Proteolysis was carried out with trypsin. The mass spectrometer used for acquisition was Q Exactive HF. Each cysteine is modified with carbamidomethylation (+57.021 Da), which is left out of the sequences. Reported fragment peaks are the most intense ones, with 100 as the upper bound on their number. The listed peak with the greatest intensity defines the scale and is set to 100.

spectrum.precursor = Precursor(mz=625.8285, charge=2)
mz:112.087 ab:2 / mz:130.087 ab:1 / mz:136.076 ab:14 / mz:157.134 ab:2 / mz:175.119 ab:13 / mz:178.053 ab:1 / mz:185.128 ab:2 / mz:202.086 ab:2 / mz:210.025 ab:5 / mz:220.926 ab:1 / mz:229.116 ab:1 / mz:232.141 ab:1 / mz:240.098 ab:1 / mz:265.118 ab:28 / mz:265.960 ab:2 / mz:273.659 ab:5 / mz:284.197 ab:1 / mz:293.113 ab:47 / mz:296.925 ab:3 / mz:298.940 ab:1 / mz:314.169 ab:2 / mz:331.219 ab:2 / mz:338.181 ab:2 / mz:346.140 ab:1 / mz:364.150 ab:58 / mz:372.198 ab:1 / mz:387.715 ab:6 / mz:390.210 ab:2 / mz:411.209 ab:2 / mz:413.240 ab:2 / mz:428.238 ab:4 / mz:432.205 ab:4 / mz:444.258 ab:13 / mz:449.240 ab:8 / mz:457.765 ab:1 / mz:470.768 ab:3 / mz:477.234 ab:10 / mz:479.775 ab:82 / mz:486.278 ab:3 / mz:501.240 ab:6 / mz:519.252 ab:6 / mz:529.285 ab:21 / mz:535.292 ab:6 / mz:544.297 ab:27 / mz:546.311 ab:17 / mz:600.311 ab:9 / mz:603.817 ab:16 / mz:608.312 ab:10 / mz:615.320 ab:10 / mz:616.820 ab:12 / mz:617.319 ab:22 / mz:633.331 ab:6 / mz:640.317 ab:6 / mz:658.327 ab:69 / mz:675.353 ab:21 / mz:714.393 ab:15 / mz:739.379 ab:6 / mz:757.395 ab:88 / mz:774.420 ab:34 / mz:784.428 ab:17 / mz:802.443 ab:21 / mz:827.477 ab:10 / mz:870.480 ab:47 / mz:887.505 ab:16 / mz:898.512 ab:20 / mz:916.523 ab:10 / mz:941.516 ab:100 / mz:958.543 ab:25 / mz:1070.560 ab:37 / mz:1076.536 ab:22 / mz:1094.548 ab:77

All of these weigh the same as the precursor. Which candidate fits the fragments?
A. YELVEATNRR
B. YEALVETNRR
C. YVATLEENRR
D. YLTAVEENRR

B, sequence YEALVETNRR.

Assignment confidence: 99%
Marked peaks:
y1 175.12
y2 331.22
y4 546.31
y5 675.35
y5(2+) 338.18
y6 774.42
y6(2+) 387.72
y7 887.51
y7(2+) 444.26
y8 958.54
y8(2+) 479.78
y9(2+) 544.30
b2 293.11
b3 364.15
b4 477.23
b9 1076.54
y3-NH3 428.24
y4-NH3 529.29
y5-NH3 658.33
y6-NH3 757.40
y7-NH3 870.48
y8-NH3 941.52
y8-H2O(2+) 470.77
y9-NH3 1070.56
y9-H2O(2+) 535.29
b3-H2O 346.14
a2 265.12
a4 449.24
prec-H2O(2+) 616.82
prec-NH3(2+) 617.32
AL-CO internal 157.13
AL internal 185.13
VE internal 229.12
ALV internal 284.20
EAL internal 314.17
TNR internal 372.20
EALV internal 413.24
ETNR internal 501.24
R-NH3 immonium 112.09
Y immonium 136.08